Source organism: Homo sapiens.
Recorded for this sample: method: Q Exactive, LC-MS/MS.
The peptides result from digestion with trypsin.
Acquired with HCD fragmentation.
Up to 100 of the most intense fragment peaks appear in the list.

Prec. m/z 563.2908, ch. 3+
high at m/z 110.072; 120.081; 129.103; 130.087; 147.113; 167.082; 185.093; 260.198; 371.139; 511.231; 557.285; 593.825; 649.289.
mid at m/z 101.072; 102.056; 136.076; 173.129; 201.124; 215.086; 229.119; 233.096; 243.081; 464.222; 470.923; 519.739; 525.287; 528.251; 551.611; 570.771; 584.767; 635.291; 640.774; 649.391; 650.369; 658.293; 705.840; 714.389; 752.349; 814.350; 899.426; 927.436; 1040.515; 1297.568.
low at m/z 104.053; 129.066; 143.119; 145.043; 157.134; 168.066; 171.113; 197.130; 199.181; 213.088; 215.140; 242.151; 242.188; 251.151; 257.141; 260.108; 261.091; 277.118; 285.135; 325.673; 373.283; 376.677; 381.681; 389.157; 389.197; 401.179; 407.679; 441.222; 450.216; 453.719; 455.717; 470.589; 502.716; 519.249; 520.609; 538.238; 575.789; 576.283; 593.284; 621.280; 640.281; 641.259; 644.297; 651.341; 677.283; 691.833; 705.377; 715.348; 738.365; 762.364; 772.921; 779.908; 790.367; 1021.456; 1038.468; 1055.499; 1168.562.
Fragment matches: 147.113 y1, 649.289 b10-H2O++, 129.103 y1-H2O, 130.087 y1-NH3, 557.285 parent-H2O+++, 120.081 F immonium, 110.072 H immonium, 260.198 y2, 371.139 b3-H2O, 511.231 b8-H2O++, 714.389 y11++, 658.293 b10++, 233.096 a2, 101.072 Q immonium, 102.056 a1, 525.287 y8++, 243.081 b2-H2O, 584.767 b9-H2O++, 1297.568 b10-H2O, 649.391 y5, 104.053 M immonium, 373.283 y3, 260.108 internal-MQ, 277.118 internal-FE, 779.908 y12++, 621.280 b5-H2O, 389.197 b6-H2O++, 453.719 b7-H2O++, 538.238 internal-HRED, 705.377 y11-H2O++, 762.364 b12-H2O++, 401.179 internal-RED, 242.188 y2-H2O, 251.151 internal-LH, 261.091 b2, 1021.456 b8-H2O, 242.151 internal-QL
Suggested sequence: EMQLHREDFEIIK (confidence 99%)
Chemical formula: C74H118N20O23S
Precursor error: +6.3 ppm
Protein match: Serine/threonine-protein kinase MRCK beta (CDC42BPB, Q9Y5S2)
Organism: Homo sapiens
Order taken from the database: Q3-H5, R6-D8, F9-E10